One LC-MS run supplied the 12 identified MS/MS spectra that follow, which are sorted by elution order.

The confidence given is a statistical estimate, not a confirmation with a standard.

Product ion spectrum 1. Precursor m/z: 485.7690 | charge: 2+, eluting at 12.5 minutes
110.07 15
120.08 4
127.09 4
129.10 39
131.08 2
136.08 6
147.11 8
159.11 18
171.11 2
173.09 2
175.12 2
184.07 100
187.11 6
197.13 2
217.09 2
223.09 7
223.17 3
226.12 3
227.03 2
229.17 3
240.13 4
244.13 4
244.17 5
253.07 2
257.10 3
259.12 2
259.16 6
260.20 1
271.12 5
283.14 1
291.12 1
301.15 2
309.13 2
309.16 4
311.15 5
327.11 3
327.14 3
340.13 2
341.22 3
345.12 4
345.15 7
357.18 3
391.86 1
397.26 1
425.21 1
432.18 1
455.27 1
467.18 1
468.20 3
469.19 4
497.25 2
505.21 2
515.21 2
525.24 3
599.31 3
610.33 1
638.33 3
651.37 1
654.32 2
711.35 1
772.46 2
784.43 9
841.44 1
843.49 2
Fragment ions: 147.11 (y1 +K), 260.20 (y2 +L), 397.26 (y3 +H), 599.31 (y5 +DS), 784.43 (y7 +GK), 187.11 (b2 +SV), 244.13 (b3 +G), 711.35 (b7), 129.10 (y1-H2O), 226.12 (b3-H2O), 159.11 (a2), 110.07 (imm H)
Proposed sequence: SVGKDSHLK 99%

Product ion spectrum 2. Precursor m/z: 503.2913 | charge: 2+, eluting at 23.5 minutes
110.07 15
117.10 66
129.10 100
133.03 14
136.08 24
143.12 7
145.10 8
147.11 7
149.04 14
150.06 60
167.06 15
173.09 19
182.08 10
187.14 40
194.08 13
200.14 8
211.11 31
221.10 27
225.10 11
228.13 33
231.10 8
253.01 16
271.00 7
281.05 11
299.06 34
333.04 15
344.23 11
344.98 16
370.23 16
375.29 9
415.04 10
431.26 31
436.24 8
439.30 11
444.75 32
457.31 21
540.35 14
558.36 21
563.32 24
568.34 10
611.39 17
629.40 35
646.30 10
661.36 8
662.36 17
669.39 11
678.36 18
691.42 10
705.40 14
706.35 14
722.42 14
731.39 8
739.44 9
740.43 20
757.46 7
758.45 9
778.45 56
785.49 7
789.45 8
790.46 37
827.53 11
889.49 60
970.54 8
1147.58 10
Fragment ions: 150.06 (y1 +M), 221.10 (y2 +A), 563.32 (y5 +KLT), 691.42 (y6 +K), 778.45 (y7 +S), 228.13 (b2 +VQ), 785.49 (b7), 889.49 (y8-NH3), 444.75 (y8-H2O^2), 211.11 (b2-NH3), 200.14 (a2), 344.23 (int. SKK), 457.31 (int. SKKL)
Proposed sequence: VQSKKLTAM 99%

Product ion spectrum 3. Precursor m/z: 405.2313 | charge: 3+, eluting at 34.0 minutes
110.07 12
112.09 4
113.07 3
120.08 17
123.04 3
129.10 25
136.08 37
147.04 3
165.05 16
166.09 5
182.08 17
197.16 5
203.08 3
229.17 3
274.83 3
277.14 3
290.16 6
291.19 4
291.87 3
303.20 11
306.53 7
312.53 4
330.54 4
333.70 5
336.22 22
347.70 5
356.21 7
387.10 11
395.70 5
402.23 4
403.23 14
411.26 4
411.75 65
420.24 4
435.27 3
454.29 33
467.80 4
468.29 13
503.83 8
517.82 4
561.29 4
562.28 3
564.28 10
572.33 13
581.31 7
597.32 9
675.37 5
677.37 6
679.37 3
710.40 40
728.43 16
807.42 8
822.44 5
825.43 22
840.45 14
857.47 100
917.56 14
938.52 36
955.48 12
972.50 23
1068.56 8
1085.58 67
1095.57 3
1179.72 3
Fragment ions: 166.09 (y1 +F), 435.27 (y3 +RL), 572.33 (y4 +H), 728.43 (y5 +R), 857.47 (y6 +E), 972.50 (y7 +D), 1085.58 (y8 +L), 840.45 (y6-NH3), 420.24 (y6-H2O^2), 955.48 (y7-NH3), 1068.56 (y8-NH3), 110.07 (imm H), 112.09 (imm R-NH3), 120.08 (imm F)
Proposed sequence: KLDERHRLF 99%

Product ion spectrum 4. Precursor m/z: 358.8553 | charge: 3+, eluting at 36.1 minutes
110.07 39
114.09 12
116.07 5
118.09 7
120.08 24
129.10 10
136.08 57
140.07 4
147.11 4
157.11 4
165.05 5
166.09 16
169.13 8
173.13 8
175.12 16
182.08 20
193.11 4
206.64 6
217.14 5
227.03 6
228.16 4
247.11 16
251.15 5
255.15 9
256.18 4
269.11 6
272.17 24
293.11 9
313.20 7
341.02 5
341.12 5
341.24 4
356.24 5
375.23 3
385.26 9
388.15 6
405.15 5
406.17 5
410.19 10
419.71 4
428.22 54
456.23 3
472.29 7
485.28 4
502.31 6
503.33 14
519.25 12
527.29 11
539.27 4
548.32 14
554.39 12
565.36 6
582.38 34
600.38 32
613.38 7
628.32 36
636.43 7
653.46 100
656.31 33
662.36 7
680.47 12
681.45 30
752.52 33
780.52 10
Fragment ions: 118.09 (y1 +V), 269.11 (b2 +HM), 406.17 (b3 +H), 519.25 (b4 +I), 656.31 (b5 +H), 388.15 (b3-H2O), 419.71 (b7-H2O^2), 110.07 (imm H)
Proposed sequence: HMHIHISTV 90%
Looks chimeric with: RVGDVYIPR (3+), giving 175.12 (y1), 256.18 (b2), 272.17 (y2), 313.20 (b3), 385.26 (y3), 428.22 (b4), 527.29 (b5), 548.32 (y4)

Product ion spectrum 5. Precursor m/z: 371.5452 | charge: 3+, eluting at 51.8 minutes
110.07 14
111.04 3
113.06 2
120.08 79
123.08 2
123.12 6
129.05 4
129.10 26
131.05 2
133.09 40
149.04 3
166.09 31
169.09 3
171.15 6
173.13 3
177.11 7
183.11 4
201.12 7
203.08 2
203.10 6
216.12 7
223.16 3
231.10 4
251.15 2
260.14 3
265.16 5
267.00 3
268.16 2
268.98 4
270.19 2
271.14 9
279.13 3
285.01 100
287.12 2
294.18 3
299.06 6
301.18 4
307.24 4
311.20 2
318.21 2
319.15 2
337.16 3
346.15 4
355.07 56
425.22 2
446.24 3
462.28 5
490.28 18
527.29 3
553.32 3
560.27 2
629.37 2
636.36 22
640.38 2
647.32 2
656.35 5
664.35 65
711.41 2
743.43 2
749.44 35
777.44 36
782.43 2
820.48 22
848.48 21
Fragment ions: 166.09 (y1 +F), 251.15 (b2 +HI), 268.16 (b4^2 +RQ), 664.35 (b5 +E), 777.44 (b6 +L), 848.48 (b7 +A), 647.32 (b5-NH3), 223.16 (a2), 636.36 (a5), 749.44 (a6), 820.48 (a7), 527.29 (int. IRQE), 110.07 (imm H), 120.08 (imm F)
Proposed sequence: HIRQELAVF 99%

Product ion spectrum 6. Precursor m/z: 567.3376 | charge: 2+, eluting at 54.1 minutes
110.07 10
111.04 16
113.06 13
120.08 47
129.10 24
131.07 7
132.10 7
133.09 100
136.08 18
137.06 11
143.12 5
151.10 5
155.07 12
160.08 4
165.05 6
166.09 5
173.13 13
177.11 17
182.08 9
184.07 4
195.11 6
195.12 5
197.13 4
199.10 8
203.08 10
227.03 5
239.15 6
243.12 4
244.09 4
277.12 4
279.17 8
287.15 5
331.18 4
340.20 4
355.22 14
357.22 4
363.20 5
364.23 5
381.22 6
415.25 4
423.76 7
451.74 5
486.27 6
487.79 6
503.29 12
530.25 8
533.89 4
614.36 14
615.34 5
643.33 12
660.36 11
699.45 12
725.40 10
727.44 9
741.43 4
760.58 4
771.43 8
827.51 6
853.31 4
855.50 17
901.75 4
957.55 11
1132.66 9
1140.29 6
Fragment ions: 132.10 (y1 +I), 279.17 (y2 +F), 357.22 (b3 +SLR), 486.27 (b4 +E), 614.36 (b5 +K), 727.44 (b6 +I), 364.23 (b6^2), 855.50 (b7 +Q), 340.20 (b3-NH3), 355.22 (b6-H2O^2), 173.13 (a2), 699.45 (a6), 827.51 (a7), 120.08 (imm F)
Proposed sequence: SLREKIQFI 99%

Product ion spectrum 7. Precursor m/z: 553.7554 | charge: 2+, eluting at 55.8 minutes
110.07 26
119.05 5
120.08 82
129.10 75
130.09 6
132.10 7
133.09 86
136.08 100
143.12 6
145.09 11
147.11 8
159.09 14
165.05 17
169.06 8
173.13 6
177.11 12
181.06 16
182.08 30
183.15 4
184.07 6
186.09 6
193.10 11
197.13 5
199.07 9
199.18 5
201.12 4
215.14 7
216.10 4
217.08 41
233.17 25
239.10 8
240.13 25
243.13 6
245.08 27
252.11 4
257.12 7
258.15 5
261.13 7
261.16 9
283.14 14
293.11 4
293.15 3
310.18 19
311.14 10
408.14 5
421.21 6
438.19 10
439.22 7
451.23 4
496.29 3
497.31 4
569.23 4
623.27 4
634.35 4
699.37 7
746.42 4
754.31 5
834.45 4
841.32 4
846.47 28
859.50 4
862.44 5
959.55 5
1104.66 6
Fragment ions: 182.08 (y1 +Y), 310.18 (y2 +K), 439.22 (y3 +E), 699.37 (y5 +FL), 862.44 (y6 +Y), 245.08 (b2 +DE), 408.14 (b3 +Y), 293.15 (y2-NH3), 421.21 (y3-H2O), 217.08 (a2), 120.08 (imm F), 136.08 (imm Y)
Proposed sequence: DEYFLEKY 98%

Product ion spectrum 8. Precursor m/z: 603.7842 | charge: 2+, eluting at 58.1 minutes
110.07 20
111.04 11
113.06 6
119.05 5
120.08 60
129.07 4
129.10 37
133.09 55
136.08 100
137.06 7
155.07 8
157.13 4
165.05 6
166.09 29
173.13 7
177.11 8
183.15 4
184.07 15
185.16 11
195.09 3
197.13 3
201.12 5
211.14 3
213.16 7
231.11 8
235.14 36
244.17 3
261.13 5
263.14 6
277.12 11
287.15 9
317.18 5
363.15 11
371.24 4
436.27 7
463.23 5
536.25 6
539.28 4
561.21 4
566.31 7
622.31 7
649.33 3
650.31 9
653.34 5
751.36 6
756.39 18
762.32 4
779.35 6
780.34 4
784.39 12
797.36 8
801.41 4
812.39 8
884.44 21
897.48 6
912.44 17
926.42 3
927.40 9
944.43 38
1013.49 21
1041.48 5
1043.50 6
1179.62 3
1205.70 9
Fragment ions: 166.09 (y1 +F), 797.36 (y6), 944.43 (y7 +F), 1043.50 (y8 +V), 263.14 (b2 +YV), 566.31 (b4 +FR), 653.34 (b5 +S), 784.39 (b6 +M), 912.44 (b7 +Q), 1041.48 (b8 +E), 277.12 (y2-H2O), 779.35 (y6-H2O), 780.34 (y6-NH3), 926.42 (y7-H2O), 927.40 (y7-NH3), 235.14 (a2), 756.39 (a6), 884.44 (a7), 1013.49 (a8), 120.08 (imm F), 136.08 (imm Y)
Proposed sequence: YVFRSMQEF 99%

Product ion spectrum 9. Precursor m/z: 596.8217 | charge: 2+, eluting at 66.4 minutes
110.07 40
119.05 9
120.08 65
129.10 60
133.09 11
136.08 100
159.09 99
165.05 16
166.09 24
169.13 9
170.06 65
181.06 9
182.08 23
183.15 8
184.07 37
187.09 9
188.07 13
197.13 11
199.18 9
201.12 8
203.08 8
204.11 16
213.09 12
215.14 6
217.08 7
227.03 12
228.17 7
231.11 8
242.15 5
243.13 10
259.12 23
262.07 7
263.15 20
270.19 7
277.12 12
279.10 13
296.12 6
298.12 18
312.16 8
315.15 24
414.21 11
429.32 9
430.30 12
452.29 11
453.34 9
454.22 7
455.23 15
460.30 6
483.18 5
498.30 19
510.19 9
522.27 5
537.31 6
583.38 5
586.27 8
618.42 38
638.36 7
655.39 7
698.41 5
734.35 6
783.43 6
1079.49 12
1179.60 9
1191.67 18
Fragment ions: 182.08 (y1 +Y), 296.12 (y2 +N), 315.15 (b2 +WQ), 414.21 (b3 +V), 655.39 (b5 +KL), 279.10 (y2-NH3), 298.12 (b2-NH3), 638.36 (b5-NH3), 136.08 (imm Y), 159.09 (imm W)
Proposed sequence: WQVKLLENY 99%

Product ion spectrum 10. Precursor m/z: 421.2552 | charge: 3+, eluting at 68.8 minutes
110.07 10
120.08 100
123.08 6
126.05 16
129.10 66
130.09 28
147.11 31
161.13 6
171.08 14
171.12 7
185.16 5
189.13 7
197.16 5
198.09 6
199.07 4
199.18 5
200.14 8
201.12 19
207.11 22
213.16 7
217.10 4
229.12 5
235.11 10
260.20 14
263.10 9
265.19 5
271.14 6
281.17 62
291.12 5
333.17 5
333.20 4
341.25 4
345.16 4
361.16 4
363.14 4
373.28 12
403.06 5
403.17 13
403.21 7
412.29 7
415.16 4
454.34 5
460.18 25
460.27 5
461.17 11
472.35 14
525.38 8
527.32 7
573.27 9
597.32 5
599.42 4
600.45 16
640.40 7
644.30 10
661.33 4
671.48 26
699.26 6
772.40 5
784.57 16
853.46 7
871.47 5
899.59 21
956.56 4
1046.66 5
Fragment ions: 147.11 (y1 +K), 260.20 (y2 +L), 373.28 (y3 +L), 472.35 (y4 +V), 600.45 (y5 +K), 671.48 (y6 +A), 784.57 (y7 +L), 899.59 (y8 +D), 1046.66 (y9 +F), 129.10 (y1-H2O), 130.09 (y1-NH3), 454.34 (y4-H2O), 198.09 (b2-H2O), 199.07 (b2-NH3), 345.16 (b3-H2O), 460.18 (b4-H2O), 461.17 (b4-NH3), 573.27 (b5-H2O), 644.30 (b6-H2O), 772.40 (b7-H2O), 871.47 (b8-H2O), 185.16 (int. VL-CO), 200.14 (int. AK), 201.12 (int. DL-CO), 207.11 (int. SF-CO), 213.16 (int. VL), 217.10 (int. SF-H2O), 229.12 (int. DL), 235.11 (int. SF), 263.10 (int. FD), 341.25 (int. KVL), 412.29 (int. LAKV), 120.08 (imm F)
Proposed sequence: QSFDLAKVLLK 99%

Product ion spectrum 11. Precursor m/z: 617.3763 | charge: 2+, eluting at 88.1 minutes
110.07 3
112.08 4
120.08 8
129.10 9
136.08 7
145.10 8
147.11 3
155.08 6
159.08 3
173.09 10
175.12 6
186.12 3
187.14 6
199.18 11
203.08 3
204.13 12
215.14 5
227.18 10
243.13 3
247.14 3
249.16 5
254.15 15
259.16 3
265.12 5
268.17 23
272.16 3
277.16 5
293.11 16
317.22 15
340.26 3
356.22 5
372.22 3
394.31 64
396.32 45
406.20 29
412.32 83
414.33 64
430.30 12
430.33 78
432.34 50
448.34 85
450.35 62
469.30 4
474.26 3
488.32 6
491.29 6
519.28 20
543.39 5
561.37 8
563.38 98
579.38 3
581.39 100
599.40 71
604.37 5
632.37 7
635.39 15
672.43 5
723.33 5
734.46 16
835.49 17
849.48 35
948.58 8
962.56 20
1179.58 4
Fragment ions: 147.11 (y1 +K), 204.13 (y2 +G), 317.22 (y3 +L), 430.30 (y4 +L), 543.39 (y5 +I), 672.43 (y6 +E), 835.49 (y7 +Y), 948.58 (y8 +L), 173.09 (b2 +AT), 129.10 (y1-H2O), 186.12 (y2-H2O), 155.08 (b2-H2O), 268.17 (b3-H2O), 145.10 (a2), 136.08 (imm Y)
Proposed sequence: ATILYEILLGK 90%
Looks chimeric with: ASLLDVFVLTR (2+), giving 159.08 (b2), 175.12 (y1), 272.16 (b3), 488.32 (y4), 635.39 (y5), 734.46 (y6), 849.48 (y7), 962.56 (y8)

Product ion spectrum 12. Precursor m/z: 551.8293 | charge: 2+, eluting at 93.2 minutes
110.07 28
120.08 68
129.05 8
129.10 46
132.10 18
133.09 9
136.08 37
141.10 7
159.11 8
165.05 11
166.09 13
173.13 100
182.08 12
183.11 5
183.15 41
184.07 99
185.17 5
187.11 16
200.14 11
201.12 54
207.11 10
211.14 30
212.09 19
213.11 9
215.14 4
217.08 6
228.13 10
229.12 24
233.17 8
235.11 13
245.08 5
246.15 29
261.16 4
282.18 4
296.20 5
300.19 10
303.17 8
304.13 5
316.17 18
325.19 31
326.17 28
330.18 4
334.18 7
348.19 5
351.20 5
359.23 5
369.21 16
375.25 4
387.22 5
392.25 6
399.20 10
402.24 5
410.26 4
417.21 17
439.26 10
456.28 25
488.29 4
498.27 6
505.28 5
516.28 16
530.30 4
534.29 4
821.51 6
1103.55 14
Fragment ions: 132.10 (y1 +I), 246.15 (y2 +N), 359.23 (y3 +L), 456.28 (y4 +P), 201.12 (b2 +SL), 300.19 (b3 +V), 387.22 (b4 +S), 534.29 (b5 +F), 228.13 (y2-H2O), 229.12 (y2-NH3), 439.26 (y4-NH3), 183.11 (b2-H2O), 282.18 (b3-H2O), 369.21 (b4-H2O), 516.28 (b5-H2O), 173.13 (a2), 316.17 (int. VSF-H2O), 325.19 (int. PLN), 330.18 (int. SFI-H2O), 334.18 (int. VSF), 348.19 (int. SFI), 120.08 (imm F)
Proposed sequence: SLVSFIPLNI 99%

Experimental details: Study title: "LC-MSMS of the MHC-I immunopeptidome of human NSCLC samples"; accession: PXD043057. The sample comes from Homo sapiens. Conditions of this sample: material: lung tumor tissue; clinical group: non-small cell lung carcinoma; extract: MHC class I immunoprecipitation (W6/32), eluted peptides. Note that the peptides were measured with no protease digestion. Recorded on orbitrap.